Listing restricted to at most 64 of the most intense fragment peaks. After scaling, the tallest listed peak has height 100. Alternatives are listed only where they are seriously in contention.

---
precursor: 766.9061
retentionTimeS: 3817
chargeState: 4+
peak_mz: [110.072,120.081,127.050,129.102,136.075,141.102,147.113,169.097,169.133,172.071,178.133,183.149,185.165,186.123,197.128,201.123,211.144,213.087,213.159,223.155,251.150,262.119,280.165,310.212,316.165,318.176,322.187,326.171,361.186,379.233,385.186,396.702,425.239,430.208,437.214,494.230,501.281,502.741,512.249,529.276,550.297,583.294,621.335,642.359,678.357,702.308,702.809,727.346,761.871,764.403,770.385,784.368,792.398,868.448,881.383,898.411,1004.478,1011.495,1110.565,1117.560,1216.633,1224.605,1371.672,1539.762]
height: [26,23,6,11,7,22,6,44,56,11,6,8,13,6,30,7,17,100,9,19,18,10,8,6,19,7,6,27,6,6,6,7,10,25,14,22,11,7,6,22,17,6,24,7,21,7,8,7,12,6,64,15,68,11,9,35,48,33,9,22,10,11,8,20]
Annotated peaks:
147.113 y(1) +K
318.176 y(3) +GN
583.294 y(5) +H[+57.0215]A
727.346 y(7) +GS
784.368 y(8) +G
898.411 y(9) +N
1011.495 y(10) +I
1110.565 y(11) +V
1224.605 y(12) +N
1371.672 y(13) +F
1539.762 y(15) +PA
770.385 y(15)++
868.448 y(17)++ +PV
251.150 b(2) +HI
322.187 b(3) +A
437.214 b(4) +D
550.297 b(5) +L
621.335 b(6) +A
678.357 b(7) +G
792.398 b(8) +N
396.702 b(8)++
1004.478 b(10) +PD
502.741 b(10)++
1117.560 b(11) +L
1216.633 b(12) +V
129.102 y(1)-H2O
881.383 y(9)-NH3
761.871 y(15)-NH3++
494.230 b(10)-NH3++
223.155 a(2)
764.403 a(8)
141.102 internal-PA-CO
169.097 internal-PA
169.133 internal-PV-CO
172.071 internal-GN
183.149 internal-LP-CO
185.165 internal-LV-CO
197.128 internal-PV
211.144 internal-LP
213.087 internal-PD
213.159 internal-LV
262.119 internal-FN
310.212 internal-VLP
316.165 internal-PAF
326.171 internal-PDL
361.186 internal-FNV
425.239 internal-PDLV
430.208 internal-PAFN
529.276 internal-PAFNV
642.359 internal-PAFNVI
110.072 Imm-H
120.081 Imm-F
Proposed sequence: HIADLAGNPDLVLPVPAFNVINGGSH[+57.0215]AGNK
Conf.: 0.70
Other candidates: other, 0.30
Measured neutral mass: 3063.595 Da

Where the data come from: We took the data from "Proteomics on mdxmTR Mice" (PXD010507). The specimen is from Mus musculus. Label-free proteomics of skeletal muscle from mdxmTR mice, a Duchenne muscular dystrophy model lacking dystrophin and the telomerase RNA component. Sample conditions: strain: mdxmTR; material: skeletal muscle. Proteolytic enzyme: trypsin. Instrument of acquisition: Q Exactive.